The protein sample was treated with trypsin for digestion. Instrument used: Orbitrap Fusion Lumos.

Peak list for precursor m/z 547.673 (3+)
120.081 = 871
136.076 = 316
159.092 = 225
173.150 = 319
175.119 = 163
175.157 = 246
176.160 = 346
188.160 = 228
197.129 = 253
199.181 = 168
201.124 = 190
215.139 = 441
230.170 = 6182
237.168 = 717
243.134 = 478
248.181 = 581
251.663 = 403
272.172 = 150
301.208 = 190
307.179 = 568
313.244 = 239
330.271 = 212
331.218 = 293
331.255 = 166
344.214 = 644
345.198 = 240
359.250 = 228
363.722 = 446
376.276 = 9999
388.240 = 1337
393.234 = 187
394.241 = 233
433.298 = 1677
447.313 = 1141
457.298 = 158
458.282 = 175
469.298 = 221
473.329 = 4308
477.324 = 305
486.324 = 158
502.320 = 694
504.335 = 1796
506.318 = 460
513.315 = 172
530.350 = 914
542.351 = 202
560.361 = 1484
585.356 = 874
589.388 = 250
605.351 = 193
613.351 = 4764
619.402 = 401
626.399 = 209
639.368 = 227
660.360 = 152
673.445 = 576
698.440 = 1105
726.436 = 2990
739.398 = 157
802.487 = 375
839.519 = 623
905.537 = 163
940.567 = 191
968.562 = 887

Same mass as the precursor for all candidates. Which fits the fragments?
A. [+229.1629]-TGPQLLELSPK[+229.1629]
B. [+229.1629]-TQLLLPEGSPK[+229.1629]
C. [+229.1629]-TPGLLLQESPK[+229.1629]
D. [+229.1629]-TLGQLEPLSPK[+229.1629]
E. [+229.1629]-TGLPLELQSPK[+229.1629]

The answer is [+229.1629]-TGPQLLELSPK[+229.1629], option A.

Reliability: high, 99%
Peak identities: y1 376.28 | cleaved tag 230.17 | b4 613.35 | y2 473.33 | b5 726.44 | y3 560.36 | b2 388.24 | a5 698.44 | b7 968.56 | a4 585.36 | y2²⁺ 237.17 | b6 839.52 | y4 673.45 | int LE 243.13 | y7-NH3²⁺ 506.32 | int LE-CO 215.14 | y5 802.49 | b1 331.22 | y1-NH3 359.25 | y3-H2O 542.35 | a7 940.57 | int LS 201.12 | y5-NH3²⁺ 393.23 | a3 457.30 | y3-NH3²⁺ 272.17